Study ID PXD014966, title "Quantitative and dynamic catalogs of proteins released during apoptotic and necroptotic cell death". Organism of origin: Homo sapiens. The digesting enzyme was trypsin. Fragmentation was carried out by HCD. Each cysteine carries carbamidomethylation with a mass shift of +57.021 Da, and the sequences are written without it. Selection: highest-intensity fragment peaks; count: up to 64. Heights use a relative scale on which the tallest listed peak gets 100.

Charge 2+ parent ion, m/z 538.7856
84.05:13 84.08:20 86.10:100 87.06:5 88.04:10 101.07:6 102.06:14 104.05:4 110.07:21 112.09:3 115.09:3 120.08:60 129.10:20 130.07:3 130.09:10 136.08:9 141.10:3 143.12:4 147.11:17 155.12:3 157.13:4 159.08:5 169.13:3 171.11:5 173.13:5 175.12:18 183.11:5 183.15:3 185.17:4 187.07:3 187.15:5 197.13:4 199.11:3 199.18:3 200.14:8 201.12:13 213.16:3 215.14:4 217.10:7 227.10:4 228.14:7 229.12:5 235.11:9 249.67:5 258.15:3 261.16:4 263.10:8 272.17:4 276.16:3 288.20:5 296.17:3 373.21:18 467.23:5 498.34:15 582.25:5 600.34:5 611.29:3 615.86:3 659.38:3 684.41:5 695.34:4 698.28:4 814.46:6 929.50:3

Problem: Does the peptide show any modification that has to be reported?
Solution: No, none to report.

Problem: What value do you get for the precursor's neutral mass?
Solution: It is 1075.557 Da, since (m/z − 1.00728) × 2 gives that value.

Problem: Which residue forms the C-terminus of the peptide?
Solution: Lysine (K).

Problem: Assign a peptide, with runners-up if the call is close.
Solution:
1. FDTINLPEK (99%)

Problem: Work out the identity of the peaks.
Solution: 84.05 [imm(E-H2O)], 84.08 [imm(K-NH3)], 86.10 [imm(L/I)], 87.06 [imm(N)], 88.04 [imm(D)], 102.06 [imm(E)], 120.08 [imm(F)], 129.10 [y1-H2O], 130.09 [y1-NH3], 147.11 [y1], 187.15 [internal TI-CO], 197.13 [internal TI-H2O], 199.11 [internal PE-CO], 200.14 [internal IN-CO], 215.14 [internal TI], 227.10 [internal PE], 228.14 [internal IN], 235.11 [a2], 258.15 [y2-H2O], 263.10 [b2], 276.16 [y2], 373.21 [y3], 600.34 [y5], 814.46 [y7], 929.50 [y8]

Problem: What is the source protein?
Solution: Targeting protein for Xklp2 (TPX2, Q9ULW0), residues 574 to 582.

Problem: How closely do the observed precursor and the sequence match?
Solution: The deviation from the calculated m/z of 538.7848 is +1.6 ppm.

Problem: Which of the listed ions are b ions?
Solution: b2.